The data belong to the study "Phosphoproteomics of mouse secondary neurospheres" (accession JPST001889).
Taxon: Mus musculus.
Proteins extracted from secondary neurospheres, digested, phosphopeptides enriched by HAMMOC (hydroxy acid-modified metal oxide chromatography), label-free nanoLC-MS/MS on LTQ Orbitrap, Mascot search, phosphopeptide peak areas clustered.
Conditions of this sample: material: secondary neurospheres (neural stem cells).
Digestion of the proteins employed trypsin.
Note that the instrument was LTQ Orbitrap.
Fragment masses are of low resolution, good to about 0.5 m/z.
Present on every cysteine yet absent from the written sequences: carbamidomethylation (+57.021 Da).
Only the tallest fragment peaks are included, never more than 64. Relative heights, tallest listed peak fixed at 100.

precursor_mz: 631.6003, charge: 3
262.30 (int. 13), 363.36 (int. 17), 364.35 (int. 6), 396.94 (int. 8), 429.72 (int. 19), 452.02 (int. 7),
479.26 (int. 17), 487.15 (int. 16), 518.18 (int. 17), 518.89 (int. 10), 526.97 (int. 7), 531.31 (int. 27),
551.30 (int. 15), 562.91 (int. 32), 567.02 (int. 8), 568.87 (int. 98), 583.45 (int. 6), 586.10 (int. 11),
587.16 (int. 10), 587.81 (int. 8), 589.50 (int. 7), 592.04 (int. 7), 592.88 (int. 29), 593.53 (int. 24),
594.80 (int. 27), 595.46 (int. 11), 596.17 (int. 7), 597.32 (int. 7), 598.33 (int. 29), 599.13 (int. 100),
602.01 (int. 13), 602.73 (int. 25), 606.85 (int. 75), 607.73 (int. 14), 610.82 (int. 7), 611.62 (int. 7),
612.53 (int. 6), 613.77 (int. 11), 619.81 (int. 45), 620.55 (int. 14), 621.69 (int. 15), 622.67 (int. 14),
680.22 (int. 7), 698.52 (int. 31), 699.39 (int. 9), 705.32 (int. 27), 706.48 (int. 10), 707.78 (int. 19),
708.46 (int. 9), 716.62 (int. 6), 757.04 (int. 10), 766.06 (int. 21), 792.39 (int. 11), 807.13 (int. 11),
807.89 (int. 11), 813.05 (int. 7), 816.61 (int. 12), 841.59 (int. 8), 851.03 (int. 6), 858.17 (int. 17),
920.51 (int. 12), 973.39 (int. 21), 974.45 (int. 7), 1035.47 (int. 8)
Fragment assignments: 262.30 is y2 | 363.36 is y3 | 396.94 is b7++ | 429.72 is y7++ | 479.26 is b4 | 487.15 is y8++ | 518.18 is b9++ | 531.31 is y5 | 551.30 is y9++ | 589.50 is b10-H2O++ | 594.80 is y10++ | 598.33 is b10++ | 599.13 is prec-H3PO4+++ | 680.22 is y6-H2O | 698.52 is y6 | 699.39 is y6 isotope | 705.32 is b6 | 706.48 is b6 isotope | 707.78 is y12++ | 766.06 is b13++ | 792.39 is b7 | 813.05 is y14-H2O++ | 816.61 is b14++ | 841.59 is y15-H3PO4++ | 851.03 is b15-H2O++ | 858.17 is y7 | 920.51 is b8 | 973.39 is y8 | 974.45 is y8 isotope | 1035.47 is b9
Possible sequences:
#1 IHIDPESQDCS(ph)PATSR (98%)
Modified residues: phosphorylation on S11
Theoretical neutral mass: 1891.7772 Da
Precursor error: +1.0 ppm
Share of listed intensity explained: 48%
Protein: PDZ and LIM domain protein 4 (Pdlim4, P70271)